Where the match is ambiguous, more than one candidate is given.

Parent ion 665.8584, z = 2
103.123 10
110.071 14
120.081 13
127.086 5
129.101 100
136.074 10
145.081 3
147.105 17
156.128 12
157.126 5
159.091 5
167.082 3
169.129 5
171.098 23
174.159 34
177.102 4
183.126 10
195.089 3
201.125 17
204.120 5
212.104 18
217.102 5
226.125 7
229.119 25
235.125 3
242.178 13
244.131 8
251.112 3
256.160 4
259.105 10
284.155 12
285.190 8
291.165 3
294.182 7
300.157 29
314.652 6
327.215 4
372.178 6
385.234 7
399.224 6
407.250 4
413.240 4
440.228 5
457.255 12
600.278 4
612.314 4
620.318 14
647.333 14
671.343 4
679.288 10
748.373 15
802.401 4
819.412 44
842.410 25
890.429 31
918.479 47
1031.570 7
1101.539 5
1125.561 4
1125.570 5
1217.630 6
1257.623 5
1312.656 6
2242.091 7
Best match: IDAIVAQYPQGR (prob. 0.99)
PTMs: none
Formula: C59H95N17O18
Precursor error: -1.4 ppm
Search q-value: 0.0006
Order not shown by the fragments: P9-R12
Fragment assignments:
103.123 10 ?
110.071 14 ?
120.081 13 ?
127.086 5 ?
129.101 100 ?
136.074 10 Y immonium
145.081 3 ?
147.105 17 ?
156.128 12 ?
157.126 5 ?
159.091 5 ?
167.082 3 ?
169.129 5 ?
171.098 23 ?
174.159 34 ?
177.102 4 ?
183.126 10 ?
195.089 3 ?
201.125 17 a2+
204.120 5 ?
212.104 18 ?
217.102 5 ?
226.125 7 ?
229.119 25 b2+
235.125 3 ?
242.178 13 ?
244.131 8 ?
251.112 3 ?
256.160 4 ?
259.105 10 ?
284.155 12 ?
285.190 8 ?
291.165 3 ?
294.182 7 ?
300.157 29 b3+
314.652 6 ?
327.215 4 ?
372.178 6 ?
385.234 7 ?
399.224 6 internal-DAIV
407.250 4 ?
413.240 4 b4+
440.228 5 y4-NH3+
457.255 12 y4+
600.278 4 ?
612.314 4 ?
620.318 14 y5+
647.333 14 ?
671.343 4 ?
679.288 10 ?
748.373 15 y6+
802.401 4 ?
819.412 44 y7+
842.410 25 ?
890.429 31 ?
918.479 47 y8+
1031.570 7 y9+
1101.539 5 ?
1125.561 4 ?
1125.570 5 ?
1217.630 6 y11+
1257.623 5 ?
1312.656 6 ?
2242.091 7 ?

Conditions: The proteins were cleaved with trypsin.